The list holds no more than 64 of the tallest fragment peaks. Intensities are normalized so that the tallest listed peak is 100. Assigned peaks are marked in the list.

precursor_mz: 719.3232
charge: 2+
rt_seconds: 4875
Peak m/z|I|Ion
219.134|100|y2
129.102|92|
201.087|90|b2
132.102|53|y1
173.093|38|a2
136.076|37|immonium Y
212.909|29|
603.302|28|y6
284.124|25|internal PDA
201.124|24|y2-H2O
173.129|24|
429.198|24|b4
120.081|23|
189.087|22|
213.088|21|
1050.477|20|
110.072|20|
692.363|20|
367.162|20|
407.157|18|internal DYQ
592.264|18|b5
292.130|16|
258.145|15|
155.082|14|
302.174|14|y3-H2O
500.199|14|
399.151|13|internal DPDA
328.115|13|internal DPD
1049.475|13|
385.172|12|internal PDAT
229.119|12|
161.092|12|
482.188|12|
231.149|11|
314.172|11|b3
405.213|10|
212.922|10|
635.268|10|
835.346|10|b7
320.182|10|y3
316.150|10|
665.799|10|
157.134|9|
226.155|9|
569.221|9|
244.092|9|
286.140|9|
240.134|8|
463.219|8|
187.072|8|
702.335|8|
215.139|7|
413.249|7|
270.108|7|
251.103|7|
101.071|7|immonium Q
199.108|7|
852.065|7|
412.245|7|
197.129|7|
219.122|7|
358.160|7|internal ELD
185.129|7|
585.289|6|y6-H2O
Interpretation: AELDYQDPDATSL
Match confidence: 0.99
Mods: none; Chemical formula: C61H92N14O26; Precursor error: +0.8 ppm; Intensity explained: 48%; Bonds covered: 8 of 12; Order not shown by the fragments: A1-E2, Q6-D7, P8-A10

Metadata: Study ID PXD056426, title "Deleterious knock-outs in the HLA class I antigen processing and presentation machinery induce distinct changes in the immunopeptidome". Derived from Homo sapiens. Experimental condition: strain: HAP1; material: cultured cells; extract: HLA class I immunopeptides (W6/32 immunoprecipitation). Sample preparation did not include digestion with a protease. Measured on Q Exactive HF (HCD).